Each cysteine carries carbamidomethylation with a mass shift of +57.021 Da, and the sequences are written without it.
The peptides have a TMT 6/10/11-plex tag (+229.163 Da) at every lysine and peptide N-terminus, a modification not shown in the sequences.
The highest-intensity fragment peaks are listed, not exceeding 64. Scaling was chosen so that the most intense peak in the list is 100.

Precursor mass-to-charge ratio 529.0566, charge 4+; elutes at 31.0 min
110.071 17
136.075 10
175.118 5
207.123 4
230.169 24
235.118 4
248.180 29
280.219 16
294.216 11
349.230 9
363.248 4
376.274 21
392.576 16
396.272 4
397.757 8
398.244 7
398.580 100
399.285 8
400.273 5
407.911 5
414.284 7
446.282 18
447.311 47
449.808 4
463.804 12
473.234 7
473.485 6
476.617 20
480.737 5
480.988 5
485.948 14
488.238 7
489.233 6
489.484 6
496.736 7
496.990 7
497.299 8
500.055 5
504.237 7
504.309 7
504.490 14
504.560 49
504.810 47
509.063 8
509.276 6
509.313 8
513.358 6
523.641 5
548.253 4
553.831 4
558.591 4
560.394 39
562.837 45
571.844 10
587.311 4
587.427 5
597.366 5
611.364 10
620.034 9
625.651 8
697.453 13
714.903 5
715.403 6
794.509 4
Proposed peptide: KPLEES(ph)PPHLAK
Chance of being right: 99%
Runners-up: nothing close
Modifications: phosphorylation on S6
Theoretical neutral mass: 2112.1953 Da
Precursor error: +1.0 ppm
Bond coverage: 9 of 11
Protein: Extended synaptotagmin-2-A isoform X1 (esyt2a, A0A8M2BIQ8)
Residues: 721-732
Protein's organism: Danio rerio
Measured neutral mass: 2112.197 Da
Stretches of unproven order: P2-L3, E5-S6
Peak identities:
110.071: immonium H
230.169: tag ion
294.216: b1++
349.230: y4++
376.274: y1
397.757: y5++
399.285: b3++
446.282: y6++
447.311: y2
463.804: b4++
504.560: precursor-H3PO4++++
504.810: precursor-H3PO4++++ iso1
560.394: y3
562.837: b6-H3PO4++
587.427: b1
611.364: b7-H3PO4++
697.453: y4
714.903: y11-H3PO4++
715.403: y11-H3PO4++ iso1
794.509: y5

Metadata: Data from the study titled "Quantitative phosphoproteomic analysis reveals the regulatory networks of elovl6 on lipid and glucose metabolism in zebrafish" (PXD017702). Species sampled: Danio rerio. The study asks how loss of the fatty acid elongase elovl6 rewires lipid and glucose metabolism in zebrafish liver. Livers of wild-type and elovl6 knockout fish (three fish pooled per sample, three samples per genotype) were analysed by transcriptomics, TMT proteomics and TMT phosphoproteomics. These runs are high-pH fractions of one TMT-labelled, phosphopeptide-enriched pool holding both genotypes. The sample: material: liver; extract: IMAC phosphopeptide enrichment; tmt mix: wild type and elovl6 knockout livers. The peptides result from digestion with trypsin. The instrument in this experiment was Q Exactive Plus; ions were fragmented by HCD.